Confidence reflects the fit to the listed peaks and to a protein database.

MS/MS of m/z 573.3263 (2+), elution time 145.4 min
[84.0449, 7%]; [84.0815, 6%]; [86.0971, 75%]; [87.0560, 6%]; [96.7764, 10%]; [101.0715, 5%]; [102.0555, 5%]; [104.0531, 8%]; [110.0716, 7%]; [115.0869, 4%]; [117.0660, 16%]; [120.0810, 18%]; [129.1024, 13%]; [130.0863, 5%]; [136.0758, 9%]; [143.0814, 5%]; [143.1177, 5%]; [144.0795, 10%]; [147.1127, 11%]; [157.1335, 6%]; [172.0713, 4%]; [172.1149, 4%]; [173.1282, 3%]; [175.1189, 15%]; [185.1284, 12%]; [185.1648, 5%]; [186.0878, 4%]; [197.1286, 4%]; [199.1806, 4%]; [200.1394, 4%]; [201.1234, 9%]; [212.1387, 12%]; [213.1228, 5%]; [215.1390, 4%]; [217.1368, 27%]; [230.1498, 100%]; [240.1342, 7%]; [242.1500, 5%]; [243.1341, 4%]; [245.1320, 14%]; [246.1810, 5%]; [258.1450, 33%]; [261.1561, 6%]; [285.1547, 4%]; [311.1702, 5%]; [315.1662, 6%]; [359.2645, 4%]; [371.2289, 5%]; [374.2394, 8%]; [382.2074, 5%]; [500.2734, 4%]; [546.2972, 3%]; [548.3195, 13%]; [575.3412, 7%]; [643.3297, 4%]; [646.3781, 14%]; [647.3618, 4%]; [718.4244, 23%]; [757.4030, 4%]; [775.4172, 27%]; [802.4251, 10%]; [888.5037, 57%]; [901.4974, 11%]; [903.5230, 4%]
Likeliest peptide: Q[Deamidated]KLEAMLRR
Match confidence: good, 95%
Modified residues: deamidation on Q1; Molecular formula: C48H88N16O14S; Calculated monoisotopic mass: 1144.6387 Da; Error: -0.5 ppm; Intensity explained: 57%; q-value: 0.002; Observed mass: 1144.638 Da; Order not shown by the fragments: Q1-K2, M6-R8
Annotation:
84.04 immonium E-H2O
84.08 immonium K-NH3
86.10 immonium L/I
102.06 a1
104.05 immonium M
175.12 y1
215.14 int. LE-CO
217.14 int. ML-CO
230.15 a2
240.13 b2-H2O
243.13 int. LE
245.13 int. ML
258.15 b2
371.23 b3
500.27 b4
575.34 y4
646.38 y5
757.40 y6-H2O
775.42 y6
888.50 y7

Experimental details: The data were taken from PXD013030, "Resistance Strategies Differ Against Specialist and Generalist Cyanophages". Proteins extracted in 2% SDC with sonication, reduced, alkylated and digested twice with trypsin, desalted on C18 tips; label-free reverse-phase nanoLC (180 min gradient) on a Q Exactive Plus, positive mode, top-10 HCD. Experimental condition: organism: Synechococcus; treatment: cyanophage infection. The digesting enzyme was trypsin. Fragmentation technique: HCD.